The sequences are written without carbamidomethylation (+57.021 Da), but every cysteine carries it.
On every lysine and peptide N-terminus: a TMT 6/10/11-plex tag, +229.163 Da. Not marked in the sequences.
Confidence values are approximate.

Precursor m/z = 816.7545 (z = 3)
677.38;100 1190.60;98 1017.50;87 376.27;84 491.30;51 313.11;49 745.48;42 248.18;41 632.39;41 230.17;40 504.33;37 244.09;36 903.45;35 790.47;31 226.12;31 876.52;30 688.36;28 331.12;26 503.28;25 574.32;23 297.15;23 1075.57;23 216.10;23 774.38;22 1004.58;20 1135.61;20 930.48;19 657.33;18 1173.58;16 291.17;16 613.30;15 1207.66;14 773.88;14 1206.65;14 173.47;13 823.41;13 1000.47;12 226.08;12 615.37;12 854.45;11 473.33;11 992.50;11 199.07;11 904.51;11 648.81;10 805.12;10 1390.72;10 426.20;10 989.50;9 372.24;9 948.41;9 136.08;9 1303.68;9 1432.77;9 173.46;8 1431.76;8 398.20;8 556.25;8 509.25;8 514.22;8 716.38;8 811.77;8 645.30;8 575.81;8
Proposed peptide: AAMANSQNPQAMQMLQQK (high)
Theoretical neutral mass: 2447.2489 Da
Bonds covered: 14 of 17
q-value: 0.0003
Protein match: LisH domain-containing protein (CTHT_0047260, G0S9V0)
Species: Chaetomium thermophilum
Residues whose order the peaks leave open: A1-A2, S6-Q7, P9-Q10
Ion assignments:
* 376.27 = y1 +K
* 504.33 = y2 +Q
* 632.39 = y3 +Q
* 745.48 = y4 +L
* 876.52 = y5 +M
* 1004.58 = y6 +Q
* 1135.61 = y7 +M
* 1206.65 = y8 +A
* 1431.76 = y10 +PQ
* 716.38 = y10++
* 372.24 = b2 +AA
* 503.28 = b3 +M
* 574.32 = b4 +A
* 688.36 = b5 +N
* 903.45 = b7 +SQ
* 1017.50 = b8 +N
* 615.37 = y3-NH3
* 1000.47 = b8-NH3
* 989.50 = a8
* 297.15 = PQA internal
* 556.25 = PQAMQ internal
* 230.17 = tag ion
* 1207.66 = y8 M+1
* 1432.77 = y10 M+1

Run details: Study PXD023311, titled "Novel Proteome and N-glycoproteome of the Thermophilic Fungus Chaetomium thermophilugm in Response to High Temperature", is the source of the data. The sample material stems from Thermochaetoides thermophila. Sample conditions: strain: CGMCC 3.17990; material: mycelium; medium: CCM medium; time: 3 days growth; temperature: 30, 50 and 55 °C mixed in one TMT set; fraction: 1. The peptides come from proteins digested with trypsin. Acquired on Q Exactive Plus with HCD.